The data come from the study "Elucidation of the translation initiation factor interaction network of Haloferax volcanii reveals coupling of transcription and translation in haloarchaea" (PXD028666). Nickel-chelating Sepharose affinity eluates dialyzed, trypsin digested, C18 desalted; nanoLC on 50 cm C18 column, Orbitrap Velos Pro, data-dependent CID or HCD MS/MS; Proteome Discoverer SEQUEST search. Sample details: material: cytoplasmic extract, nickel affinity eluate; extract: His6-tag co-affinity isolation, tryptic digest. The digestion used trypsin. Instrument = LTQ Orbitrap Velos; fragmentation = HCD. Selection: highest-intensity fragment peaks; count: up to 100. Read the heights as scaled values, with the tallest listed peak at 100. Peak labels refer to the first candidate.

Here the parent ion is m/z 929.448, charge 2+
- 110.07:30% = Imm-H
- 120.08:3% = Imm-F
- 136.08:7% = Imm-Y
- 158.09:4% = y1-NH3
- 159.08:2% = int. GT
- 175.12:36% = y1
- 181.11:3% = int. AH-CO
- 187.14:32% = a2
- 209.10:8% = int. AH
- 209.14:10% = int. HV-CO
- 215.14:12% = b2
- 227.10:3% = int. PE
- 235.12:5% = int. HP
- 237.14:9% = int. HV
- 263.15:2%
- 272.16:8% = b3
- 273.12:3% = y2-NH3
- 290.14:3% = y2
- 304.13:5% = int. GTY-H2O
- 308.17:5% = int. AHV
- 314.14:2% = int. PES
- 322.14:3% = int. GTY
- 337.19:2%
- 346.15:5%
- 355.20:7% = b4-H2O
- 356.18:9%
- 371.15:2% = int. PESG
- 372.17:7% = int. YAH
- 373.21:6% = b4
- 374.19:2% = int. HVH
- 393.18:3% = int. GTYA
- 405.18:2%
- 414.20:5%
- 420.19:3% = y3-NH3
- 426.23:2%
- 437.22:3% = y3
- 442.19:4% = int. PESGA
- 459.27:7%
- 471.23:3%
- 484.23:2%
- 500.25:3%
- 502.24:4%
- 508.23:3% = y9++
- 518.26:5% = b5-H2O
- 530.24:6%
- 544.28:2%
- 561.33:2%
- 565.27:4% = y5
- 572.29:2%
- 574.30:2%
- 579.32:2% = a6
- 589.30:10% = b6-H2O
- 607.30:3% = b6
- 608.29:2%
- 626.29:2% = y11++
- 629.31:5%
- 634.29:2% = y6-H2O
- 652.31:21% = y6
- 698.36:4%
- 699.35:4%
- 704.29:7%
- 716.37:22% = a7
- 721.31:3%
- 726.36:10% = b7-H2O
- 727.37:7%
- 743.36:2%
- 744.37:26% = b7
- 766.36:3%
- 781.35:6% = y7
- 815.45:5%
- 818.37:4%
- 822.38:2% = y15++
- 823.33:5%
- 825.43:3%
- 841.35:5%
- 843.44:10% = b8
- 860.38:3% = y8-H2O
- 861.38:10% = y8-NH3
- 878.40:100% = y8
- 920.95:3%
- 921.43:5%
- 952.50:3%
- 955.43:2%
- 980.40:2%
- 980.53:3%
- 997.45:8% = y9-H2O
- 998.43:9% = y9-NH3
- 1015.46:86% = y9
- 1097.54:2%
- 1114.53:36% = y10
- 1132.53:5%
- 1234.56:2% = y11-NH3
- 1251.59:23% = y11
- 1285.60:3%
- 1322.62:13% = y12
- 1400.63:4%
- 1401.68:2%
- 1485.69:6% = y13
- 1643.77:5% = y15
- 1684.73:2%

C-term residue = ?
Residue: arginine (R).

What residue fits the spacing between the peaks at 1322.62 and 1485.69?
The gap amounts to 163.07; the matching residue is tyrosine (Y) at residue mass 163.06.

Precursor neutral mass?
1856.881 Da. Working: subtract the proton mass 1.00728 from the m/z, then multiply by 2.

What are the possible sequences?
TLGTYAHVHPESGAFDR [very high]